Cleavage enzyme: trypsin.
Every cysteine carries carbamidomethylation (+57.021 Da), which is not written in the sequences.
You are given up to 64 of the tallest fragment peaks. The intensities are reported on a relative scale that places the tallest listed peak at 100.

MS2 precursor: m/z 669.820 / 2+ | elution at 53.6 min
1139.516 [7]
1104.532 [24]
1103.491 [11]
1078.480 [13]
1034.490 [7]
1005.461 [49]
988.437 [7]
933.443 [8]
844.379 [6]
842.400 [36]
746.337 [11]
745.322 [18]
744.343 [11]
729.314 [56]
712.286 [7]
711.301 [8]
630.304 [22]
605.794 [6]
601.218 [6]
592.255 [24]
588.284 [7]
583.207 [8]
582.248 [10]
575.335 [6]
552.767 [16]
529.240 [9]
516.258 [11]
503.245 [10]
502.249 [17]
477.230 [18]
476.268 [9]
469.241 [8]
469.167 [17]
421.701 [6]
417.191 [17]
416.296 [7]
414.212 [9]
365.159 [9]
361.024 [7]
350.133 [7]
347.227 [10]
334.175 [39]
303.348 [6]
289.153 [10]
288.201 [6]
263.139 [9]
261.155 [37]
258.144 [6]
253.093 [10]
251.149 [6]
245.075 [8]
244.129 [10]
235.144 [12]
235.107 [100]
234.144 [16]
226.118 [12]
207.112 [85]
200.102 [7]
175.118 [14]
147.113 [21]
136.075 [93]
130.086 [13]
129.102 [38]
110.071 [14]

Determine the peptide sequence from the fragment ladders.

In neutral form, the 2+ precursor at m/z 669.820 has a mass of 1337.625 Da.

y series, C-terminal end first, starting from the mass of water plus a proton (19.018):
y1 147.113: +128.095 = K
y2 261.155: +114.042 = N
y4 477.230: +216.075 = a gap that could be D + T, or E + S
y5 592.255: +115.025 = D
y6 729.314: +137.059 = H
y7 842.400: +113.086 = L/I
y8 1005.461: +163.061 = Y
y9 1104.532: +99.071 = V
Last y -> MH+ (whole peptide): 234.10 = a gap that could be A + Y, or F + S, or H + P

For the b series, read from the N-terminus and start from a proton (1.007):
b2 235.107: +234.100 = a gap that could be A + Y, or F + S, or H + P
b3 334.175: +99.068 = V
b? 1078.480: +744.305 = an unassigned stretch
From the final b ion to the full peptide (MH+, water subtracted): 242.14 = a gap that could be E + L/I, or K + N

Putting the steps together: [gap 234.100]VYLHD[gap 216.075]NK. This is not a full sequence. Each L may be isoleucine.

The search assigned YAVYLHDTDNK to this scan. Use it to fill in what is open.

Gap 234.100 -> YA (234.100)
Gap 216.075 -> TD (216.075)
Its calculated mass is 1337.625 Da, and the precursor gives 1337.625.

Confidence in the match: secure
Fragment annotation:
mz,ion
110.07,Imm-H
129.10,y1-H2O
130.09,y1-NH3
136.08,Imm-Y
147.11,y1
207.11,a2
235.11,b2
235.14,int. VY-CO
244.13,y2-NH3
251.15,int. LH
253.09,int. HD
261.16,y2
263.14,int. VY
334.18,b3
365.16,y6^2
414.21,int. YLH
421.70,y7^2
469.17,int. HDTD
477.23,y4
529.24,int. YLHD
552.77,y9^2
588.28,y10^2
592.26,y5
711.30,y6-H2O
712.29,y6-NH3
729.31,y6
842.40,y7
988.44,y8-NH3
1005.46,y8
1078.48,b9
1104.53,y9